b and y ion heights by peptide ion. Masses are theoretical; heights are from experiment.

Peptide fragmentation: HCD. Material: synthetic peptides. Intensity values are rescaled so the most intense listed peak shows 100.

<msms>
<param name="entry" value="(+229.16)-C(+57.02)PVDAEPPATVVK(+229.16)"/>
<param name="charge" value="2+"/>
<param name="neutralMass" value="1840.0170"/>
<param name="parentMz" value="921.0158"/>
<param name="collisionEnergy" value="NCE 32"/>
<mzs>376.276 390.201 470.805 475.344 487.254 574.413 586.322 675.460 701.349 746.497 772.386 843.550 901.429 940.603 998.481 1069.646 1140.683 1166.571 1255.710 1267.619 1354.778 1366.687 1451.831 1465.756</mzs>
<intensities>52 77 13 24 3 11 12 10 56 3 16 12 75 100 5 7 25 2 7 3 1 4 20 4</intensities>
<annotation>"y1+" "b1+" "y7++" "y2+" "b2+" "y3+" "b3+" "y4+" "b4+" "y5+" "b5+" "y6+" "b6+" "y7+" "b7+" "y8+" "y9+" "b9+" "y10+" "b10+" "y11+" "b11+" "y12+" "b12+"</annotation>
</msms>

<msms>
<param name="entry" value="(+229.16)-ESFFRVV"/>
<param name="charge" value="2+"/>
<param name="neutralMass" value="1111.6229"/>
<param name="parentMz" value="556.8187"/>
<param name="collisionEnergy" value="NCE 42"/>
<mzs>118.086 217.155 359.213 373.256 446.245 448.745 498.279 520.324 593.313 667.393 740.382 754.425</mzs>
<intensities>7 12 26 6 41 55 5 7 100 5 37 41</intensities>
<annotation>"y1+" "y2+" "b1+" "y3+" "b2+" "b5++" "b6++" "y4+" "b3+" "y5+" "b4+" "y6+"</annotation>
</msms>

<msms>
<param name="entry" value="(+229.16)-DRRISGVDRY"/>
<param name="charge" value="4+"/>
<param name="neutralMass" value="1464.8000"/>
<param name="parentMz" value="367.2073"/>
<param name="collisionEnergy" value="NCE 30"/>
<mzs>182.081 219.805 251.153 257.499 276.642 286.510 305.517 329.203 338.182 338.540 345.197 374.544 376.882 385.745 428.916 453.209 457.772 483.262 507.306 552.278 564.820 609.299 696.331 809.415</mzs>
<intensities>13 21 6 6 4 6 14 27 42 7 54 54 68 2 7 100 7 8 4 12 11 20 8 4</intensities>
<annotation>"y1+" "b3+++" "b2++" "b4+++" "y4++" "b5+++" "b6+++" "b3++" "y2+" "b7+++" "b1+" "y9+++" "b8+++" "b4++" "b9+++" "y3+" "b6++" "y8++" "b7++" "y4+" "b8++" "y5+" "y6+" "y7+"</annotation>
</msms>

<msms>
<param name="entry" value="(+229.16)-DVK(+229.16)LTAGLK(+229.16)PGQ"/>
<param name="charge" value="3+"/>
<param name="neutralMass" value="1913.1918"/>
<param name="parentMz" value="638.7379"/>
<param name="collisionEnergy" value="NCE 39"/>
<mzs>147.076 204.098 301.151 345.197 401.265 444.266 457.807 508.331 543.850 572.361 628.903 658.409 735.974 771.493 785.508 801.523 807.531 828.514 899.551 914.608 1000.599 1015.655 1086.692 1113.683 1143.714 1256.798</mzs>
<intensities>49 31 77 100 33 15 29 36 18 65 25 31 7 10 19 11 18 18 18 10 13 6 7 5 16 15</intensities>
<annotation>"y1+" "y2+" "y3+" "b1+" "b3++" "b2+" "b4++" "b5++" "b6++" "b7++" "b8++" "y4+" "y10++" "y5+" "y11++" "b3+" "b9++" "y6+" "y7+" "b4+" "y8+" "b5+" "b6+" "y9+" "b7+" "b8+"</annotation>
</msms>

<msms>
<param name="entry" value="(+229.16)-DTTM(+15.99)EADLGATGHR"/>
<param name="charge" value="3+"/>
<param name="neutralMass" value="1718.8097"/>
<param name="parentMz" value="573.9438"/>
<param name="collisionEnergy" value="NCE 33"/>
<mzs>175.119 235.627 271.146 299.656 312.178 345.197 356.198 369.199 413.712 446.245 449.230 470.247 541.284 547.292 598.306 694.328 711.390 823.370 826.417 894.408 897.454 1009.435 1026.496 1122.519</mzs>
<intensities>12 5 5 12 4 2 16 15 5 5 4 26 22 30 100 22 21 16 29 4 6 24 3 1</intensities>
<annotation>"y1+" "y4++" "y5++" "y6++" "y2+" "b1+" "y7++" "y3+" "y8++" "b2+" "y9++" "y4+" "y5+" "b3+" "y6+" "b4+" "y7+" "b5+" "y8+" "b6+" "y9+" "b7+" "y10+" "b8+"</annotation>
</msms>

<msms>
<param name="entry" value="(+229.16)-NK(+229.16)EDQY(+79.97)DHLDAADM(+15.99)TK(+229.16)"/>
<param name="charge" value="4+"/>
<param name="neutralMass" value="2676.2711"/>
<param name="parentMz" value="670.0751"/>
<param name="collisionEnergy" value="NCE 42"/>
<mzs>344.213 351.239 376.276 415.760 473.274 477.323 523.576 537.303 561.271 599.613 623.292 624.359 646.971 658.818 685.314 716.331 739.386 784.861 810.423 881.460 898.916 945.541 996.487 1431.656</mzs>
<intensities>5 5 55 10 72 44 48 25 8 99 11 8 2 18 4 100 8 19 6 4 6 5 5 2</intensities>
<annotation>"b1+" "b2++" "y1+" "b3++" "b4++" "y2+" "b8+++" "b5++" "b9+++" "b10+++" "b11+++" "y3+" "b12+++" "b6++" "b13+++" "b7++" "y4+" "b8++" "y5+" "y6+" "b10++" "b4+" "y7+" "b7+"</annotation>
</msms>

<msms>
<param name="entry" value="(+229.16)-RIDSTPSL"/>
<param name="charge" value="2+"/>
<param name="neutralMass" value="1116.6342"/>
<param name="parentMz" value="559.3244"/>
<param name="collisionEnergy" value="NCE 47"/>
<mzs>132.102 219.134 316.187 351.211 386.271 401.735 450.261 493.777 499.355 614.382 701.414 802.462</mzs>
<intensities>32 60 52 52 56 24 12 12 12 100 32 16</intensities>
<annotation>"y1+" "y2+" "y3+" "b4++" "b1+" "b5++" "b6++" "b7++" "b2+" "b3+" "b4+" "b5+"</annotation>
</msms>

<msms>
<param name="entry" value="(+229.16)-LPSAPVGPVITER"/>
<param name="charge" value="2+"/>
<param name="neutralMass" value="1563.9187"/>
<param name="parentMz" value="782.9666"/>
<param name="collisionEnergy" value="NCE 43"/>
<mzs>175.119 304.162 343.254 405.209 440.307 518.293 527.339 598.376 617.362 695.429 714.414 771.436 794.497 851.519 870.504 967.557 1038.594 1047.640 1125.626 1222.679 1390.814</mzs>
<intensities>58 8 100 10 5 7 15 26 1 2 8 15 5 12 5 19 5 2 7 37 1</intensities>
<annotation>"y1+" "y2+" "b1+" "y3+" "b2+" "y4+" "b3+" "b4+" "y5+" "b5+" "y6+" "y7+" "b6+" "b7+" "y8+" "y9+" "y10+" "b9+" "y11+" "y12+" "b12+"</annotation>
</msms>

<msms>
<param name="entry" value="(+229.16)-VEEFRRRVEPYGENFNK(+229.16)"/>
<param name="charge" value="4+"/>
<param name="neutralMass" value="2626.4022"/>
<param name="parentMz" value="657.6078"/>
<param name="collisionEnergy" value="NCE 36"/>
<mzs>329.239 376.276 401.570 434.593 445.750 458.281 477.607 490.319 523.801 564.312 583.320 587.324 599.309 601.851 626.334 632.013 637.387 651.386 664.348 681.036 713.364 715.907 724.050 751.430 791.415 937.494 938.997 996.018 1197.610</mzs>
<intensities>7 76 4 4 6 30 35 100 3 8 10 50 4 4 22 10 45 5 20 41 9 10 5 27 6 8 5 6 9</intensities>
<annotation>"b1+" "y1+" "b7+++" "b8+++" "b5++" "b2+" "b9+++" "y2+" "b6++" "b11+++" "b12+++" "b3+" "y8++" "b7++" "b13+++" "y13+++" "y3+" "b8++" "b14+++" "y14+++" "y10++" "b9++" "y15+++" "y4+" "y11++" "y6+" "b13++" "b14++" "y8+"</annotation>
</msms>

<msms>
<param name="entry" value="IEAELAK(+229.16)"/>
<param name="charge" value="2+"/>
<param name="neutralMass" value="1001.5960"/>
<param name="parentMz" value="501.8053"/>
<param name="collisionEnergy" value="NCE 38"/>
<mzs>243.134 314.171 376.276 443.214 447.313 560.397 689.440 760.477 889.519</mzs>
<intensities>72 27 94 5 100 62 23 50 7</intensities>
<annotation>"b2+" "b3+" "y1+" "b4+" "y2+" "y3+" "y4+" "y5+" "y6+"</annotation>
</msms>

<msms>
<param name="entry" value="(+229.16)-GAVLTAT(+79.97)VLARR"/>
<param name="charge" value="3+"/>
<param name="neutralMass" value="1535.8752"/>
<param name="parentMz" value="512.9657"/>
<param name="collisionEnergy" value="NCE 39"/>
<mzs>166.114 175.119 201.632 258.174 287.192 307.708 331.220 358.229 402.257 457.297 515.341 570.381 614.410 671.429 742.466</mzs>
<intensities>1 62 3 10 4 24 3 32 15 100 23 66 6 27 7</intensities>
<annotation>"y2++" "y1+" "y3++" "y4++" "b1+" "y5++" "y2+" "b2+" "y3+" "b3+" "y4+" "b4+" "y5+" "b5+" "b6+"</annotation>
</msms>

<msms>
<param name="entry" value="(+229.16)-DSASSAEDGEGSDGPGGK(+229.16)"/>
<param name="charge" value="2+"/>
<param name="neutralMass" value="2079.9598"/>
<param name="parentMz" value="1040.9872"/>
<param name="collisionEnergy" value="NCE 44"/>
<mzs>345.197 376.276 432.229 433.297 490.319 503.266 587.371 590.298 644.393 677.330 748.367 759.420 877.410 903.473 992.437 1049.458 1089.537 1178.501 1235.522 1437.582</mzs>
<intensities>83 28 61 19 9 44 35 40 100 37 19 7 18 10 30 8 8 6 3 3</intensities>
<annotation>"b1+" "y1+" "b2+" "y2+" "y3+" "b3+" "y4+" "b4+" "y5+" "b5+" "b6+" "y6+" "b7+" "y8+" "b8+" "b9+" "y10+" "b10+" "b11+" "b13+"</annotation>
</msms>

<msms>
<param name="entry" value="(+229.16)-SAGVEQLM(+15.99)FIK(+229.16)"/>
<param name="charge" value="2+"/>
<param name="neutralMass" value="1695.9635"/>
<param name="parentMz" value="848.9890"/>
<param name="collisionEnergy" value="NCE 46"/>
<mzs>317.202 376.276 388.239 445.261 489.360 544.329 636.428 655.373 673.372 801.430 914.514 1061.550</mzs>
<intensities>61 71 45 100 22 66 18 3 78 70 20 2</intensities>
<annotation>"b1+" "y1+" "b2+" "b3+" "y2+" "b4+" "y3+" "y9++" "b5+" "b6+" "b7+" "b8+"</annotation>
</msms>

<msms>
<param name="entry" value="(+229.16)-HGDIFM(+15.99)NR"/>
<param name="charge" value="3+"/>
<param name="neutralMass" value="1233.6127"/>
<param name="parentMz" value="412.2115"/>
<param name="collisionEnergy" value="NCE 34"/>
<mzs>175.119 184.118 212.629 270.142 289.162 292.136 326.684 367.229 424.251 436.197 539.278 583.266 652.362 696.350 799.430</mzs>
<intensities>14 30 8 69 12 4 4 13 8 21 100 25 14 2 1</intensities>
<annotation>"y1+" "b1++" "b2++" "b3++" "y2+" "y4++" "b4++" "b1+" "b2+" "y3+" "b3+" "y4+" "b4+" "y5+" "b5+"</annotation>
</msms>